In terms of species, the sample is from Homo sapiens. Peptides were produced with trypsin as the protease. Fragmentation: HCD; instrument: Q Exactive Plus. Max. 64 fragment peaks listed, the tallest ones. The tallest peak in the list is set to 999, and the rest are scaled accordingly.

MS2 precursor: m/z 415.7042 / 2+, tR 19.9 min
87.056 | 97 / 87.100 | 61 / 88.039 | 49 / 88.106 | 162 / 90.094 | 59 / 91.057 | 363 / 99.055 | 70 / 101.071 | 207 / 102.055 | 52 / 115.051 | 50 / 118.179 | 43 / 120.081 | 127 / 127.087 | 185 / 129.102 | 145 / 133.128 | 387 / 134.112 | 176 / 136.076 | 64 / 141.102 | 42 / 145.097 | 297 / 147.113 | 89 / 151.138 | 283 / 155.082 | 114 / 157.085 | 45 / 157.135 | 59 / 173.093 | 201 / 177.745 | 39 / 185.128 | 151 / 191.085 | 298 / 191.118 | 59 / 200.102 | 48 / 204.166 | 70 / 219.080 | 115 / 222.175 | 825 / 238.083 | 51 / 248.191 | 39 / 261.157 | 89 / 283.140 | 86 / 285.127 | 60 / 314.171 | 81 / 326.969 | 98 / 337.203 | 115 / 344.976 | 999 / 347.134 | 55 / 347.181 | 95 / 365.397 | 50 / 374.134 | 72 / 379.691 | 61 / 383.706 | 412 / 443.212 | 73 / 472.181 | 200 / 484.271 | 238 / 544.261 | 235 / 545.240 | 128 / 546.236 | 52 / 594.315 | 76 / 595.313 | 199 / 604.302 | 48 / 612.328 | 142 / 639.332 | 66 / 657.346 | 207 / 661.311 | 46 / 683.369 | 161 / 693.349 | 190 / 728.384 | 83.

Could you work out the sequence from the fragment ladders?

The neutral mass of the precursor (m/z 415.7042, 2+) is 829.394 Da.

y ladder, read from the C-terminal end, beginning with water plus a proton (19.018):
y1 151.138: +132.120 = K(+4.03)
y2 222.175: +71.037 = A
y3 337.203: +115.028 = D
y4 484.271: +147.068 = F
y5 612.328: +128.057 = Q
y6 683.369: +71.041 = A
Last y ion to MH+: 147.03 = M(+15.99)

The matched sequence, M[Oxidation]AQFDAK[Label:2H(4)], has a theoretical mass of 829.394 Da.

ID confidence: 0.99
What each peak is: 222.175 y2+; 383.706 parent-CH4SO++; 133.128 y1-H2O+; 191.085 a2+; 151.138 y1+; 484.271 y4+; 101.071 imm(Q); 134.112 y1-NH3+; 683.369 y6+; 612.328 y5+; 545.240 b5-CH4SO+; 120.081 imm(F); 337.203 y3+; 219.080 b2+; 155.082 b2-CH4SO+; 283.140 b3-CH4SO+; 594.315 y5-H2O+; 204.166 y2-H2O+; 88.039 imm(D)